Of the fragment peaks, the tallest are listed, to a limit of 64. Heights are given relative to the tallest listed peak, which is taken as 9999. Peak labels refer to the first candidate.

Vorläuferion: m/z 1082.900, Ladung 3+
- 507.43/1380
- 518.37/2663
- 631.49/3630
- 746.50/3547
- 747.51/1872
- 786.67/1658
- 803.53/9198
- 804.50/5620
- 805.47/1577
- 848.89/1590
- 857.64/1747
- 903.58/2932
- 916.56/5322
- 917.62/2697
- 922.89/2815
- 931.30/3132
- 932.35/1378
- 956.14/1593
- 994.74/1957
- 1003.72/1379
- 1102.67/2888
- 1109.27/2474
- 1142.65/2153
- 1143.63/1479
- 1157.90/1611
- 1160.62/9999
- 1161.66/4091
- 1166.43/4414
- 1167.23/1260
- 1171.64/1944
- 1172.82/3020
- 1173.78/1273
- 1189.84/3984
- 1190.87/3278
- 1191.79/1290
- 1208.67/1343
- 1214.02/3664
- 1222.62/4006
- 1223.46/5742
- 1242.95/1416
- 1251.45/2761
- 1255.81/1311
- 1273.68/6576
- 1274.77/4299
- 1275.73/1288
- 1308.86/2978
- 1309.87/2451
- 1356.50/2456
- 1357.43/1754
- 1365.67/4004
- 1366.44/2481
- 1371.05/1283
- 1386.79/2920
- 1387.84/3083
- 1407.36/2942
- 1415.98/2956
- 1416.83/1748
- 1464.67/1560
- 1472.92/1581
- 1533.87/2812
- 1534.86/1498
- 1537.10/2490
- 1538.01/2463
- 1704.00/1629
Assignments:
518.37,y4
631.49,y5
746.50,y6
803.53,y7
916.56,y8
1160.62,y10
1273.68,y11
1386.79,y12
1533.87,y13
1704.00,y15
1172.82,y21^2+
1371.05,y25^2+
507.43,b5
903.58,b9
1102.67,b11
1189.84,b12
857.64,b17^2+
931.30,b18^2+
1166.43,b22^2+
1251.45,b24^2+
1308.86,b25^2+
1365.67,b26^2+
1415.98,b27^2+
1537.10,b29^2+
1142.65,y10-H2O
1255.81,y11-H2O
1171.64,b12-H2O
1356.50,b26-H2O^2+
1222.62,b23^2+ or y22^2+
747.51,y6 iso1
917.62,y8 iso1
1161.66,y10 iso1
1190.87,b12 iso1
1274.77,y11 iso1
1387.84,y12 iso1
1534.86,y13 iso1
Match: NGVHVPTVVAQSPQEGLM[+15.9949]LLEDLGDLTLER
Reliability: high, 99%
Mods: oxidation on M18; Protein match: Aminoglycoside phosphotransferase domain-containing protein (B9G79_17525, A0A1Z3NCQ3); Protein positions: 70-99; Stretches of unproven order: N1-V5, P6-V9, A10-Q11, P13-E15, G16-L17, E21-D22, L28-E29

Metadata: Recorded for this sample: organism: Bdellovibrio bacteriovorus; material: cells; extract: sucrose gradient top fraction (soluble cytosolic proteins); method: LTQ Orbitrap Velos, CID, 120 min stepped gradient. The digesting enzyme was trypsin. The technique used to fragment the peptides was CID. Fragment tolerance: 0.5 m/z.